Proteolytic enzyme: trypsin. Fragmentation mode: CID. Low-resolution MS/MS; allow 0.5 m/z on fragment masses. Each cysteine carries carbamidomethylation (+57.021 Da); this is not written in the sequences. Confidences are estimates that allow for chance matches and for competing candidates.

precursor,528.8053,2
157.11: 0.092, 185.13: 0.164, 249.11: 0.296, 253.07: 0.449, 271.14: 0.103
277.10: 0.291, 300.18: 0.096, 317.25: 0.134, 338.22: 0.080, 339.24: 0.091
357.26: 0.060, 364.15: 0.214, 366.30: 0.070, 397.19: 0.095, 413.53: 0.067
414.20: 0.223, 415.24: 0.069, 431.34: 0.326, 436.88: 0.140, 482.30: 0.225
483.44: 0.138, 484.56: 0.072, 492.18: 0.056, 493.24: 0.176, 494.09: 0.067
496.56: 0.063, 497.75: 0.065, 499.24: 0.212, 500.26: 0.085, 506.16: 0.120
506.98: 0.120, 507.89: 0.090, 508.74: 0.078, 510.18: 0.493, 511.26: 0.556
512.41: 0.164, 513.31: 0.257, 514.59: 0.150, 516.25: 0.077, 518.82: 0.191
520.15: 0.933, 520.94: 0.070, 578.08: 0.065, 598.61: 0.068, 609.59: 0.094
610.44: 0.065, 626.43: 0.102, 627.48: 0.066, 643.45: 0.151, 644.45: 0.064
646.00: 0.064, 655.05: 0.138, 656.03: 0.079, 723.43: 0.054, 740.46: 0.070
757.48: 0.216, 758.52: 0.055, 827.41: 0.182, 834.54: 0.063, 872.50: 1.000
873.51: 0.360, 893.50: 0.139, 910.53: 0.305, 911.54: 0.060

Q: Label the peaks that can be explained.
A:
- a2, 157.11
- b2, 185.13
- b3, 300.18
- y3, 317.25
- b4-NH3, 397.19
- b4, 414.20
- b4 isotope, 415.24
- y4, 431.34
- y8++, 436.88
- y9++, 493.24
- y5-NH3, 513.31
- prec-H2O++, 520.15
- b6 or y6-NH3, 626.43
- y6, 643.45
- y6 isotope, 644.45
- b7-NH3, 723.43
- y7, 757.48
- y7 isotope, 758.52
- y8, 872.50
- y8 isotope, 873.51
- b9-NH3, 893.50
- b9, 910.53
- b9 isotope, 911.54

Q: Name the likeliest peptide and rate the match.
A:
1. ALDNIVNGIK (0.99)